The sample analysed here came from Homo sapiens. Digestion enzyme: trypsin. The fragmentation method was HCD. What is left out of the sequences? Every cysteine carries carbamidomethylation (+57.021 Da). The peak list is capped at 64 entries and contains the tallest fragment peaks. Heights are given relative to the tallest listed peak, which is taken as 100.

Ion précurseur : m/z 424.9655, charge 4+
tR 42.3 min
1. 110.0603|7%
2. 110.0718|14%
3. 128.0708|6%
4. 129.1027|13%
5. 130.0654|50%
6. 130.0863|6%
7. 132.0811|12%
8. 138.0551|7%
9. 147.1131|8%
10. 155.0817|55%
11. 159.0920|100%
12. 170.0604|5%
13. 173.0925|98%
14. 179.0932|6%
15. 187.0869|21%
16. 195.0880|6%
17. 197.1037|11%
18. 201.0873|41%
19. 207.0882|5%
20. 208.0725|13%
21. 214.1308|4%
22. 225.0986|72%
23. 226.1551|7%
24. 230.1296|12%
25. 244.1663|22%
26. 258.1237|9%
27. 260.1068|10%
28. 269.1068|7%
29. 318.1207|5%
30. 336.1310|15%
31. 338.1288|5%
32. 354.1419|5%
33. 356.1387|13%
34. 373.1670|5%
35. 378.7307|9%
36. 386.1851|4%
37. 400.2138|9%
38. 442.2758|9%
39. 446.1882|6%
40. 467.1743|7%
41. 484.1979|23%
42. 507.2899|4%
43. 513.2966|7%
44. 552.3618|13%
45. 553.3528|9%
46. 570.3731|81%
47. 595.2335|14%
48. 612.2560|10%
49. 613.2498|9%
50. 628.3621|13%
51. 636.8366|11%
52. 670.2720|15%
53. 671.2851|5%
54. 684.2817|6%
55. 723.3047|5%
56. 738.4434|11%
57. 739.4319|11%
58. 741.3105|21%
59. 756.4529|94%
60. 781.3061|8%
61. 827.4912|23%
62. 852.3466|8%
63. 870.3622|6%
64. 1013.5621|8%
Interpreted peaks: 159.0920: imm W, 173.0925: a2, 756.4529: y6, 570.3731: y5, 225.0986: internal SH, 201.0873: b2, 484.1979: internal SHMQ, 827.4912: y7, 244.1663: y2, 336.1310: internal ESH-H2O, 110.0718: imm H, 129.1027: y1-H2O, 356.1387: internal SHM, 230.1296: internal WA-CO, 197.1037: internal SH-CO, 636.8366: y10++, 739.4319: y6-NH3, 260.1068: internal MQ, 378.7307: y6++, 258.1237: internal WA, 553.3528: y5-NH3, 852.3466: b7-H2O, 147.1131: y1, 1013.5621: y8, 226.1551: y2-H2O, 513.2966: internal WGRL, 269.1068: internal HM, 870.3622: b7, 684.2817: b6, 446.1882: internal MQW, 130.0863: y1-NH3, 338.1288: internal SHM-H2O, 354.1419: internal ESH, 207.0882: internal SH-H2O, 214.1308: internal GR, 386.1851: internal QWA, 507.2899: y8++
ID: AESHMQWAWGRLPK
Assignment confidence: firm, 99%
Modifications: none | Chemical formula: C77H113N23O19S | Theoretical neutral mass: 1695.8304 Da | Precursor error: +1.5 ppm | Intensity explained: 70% | Order taken from the database: A1-E2, S3-H4, M5-Q6, G10-L12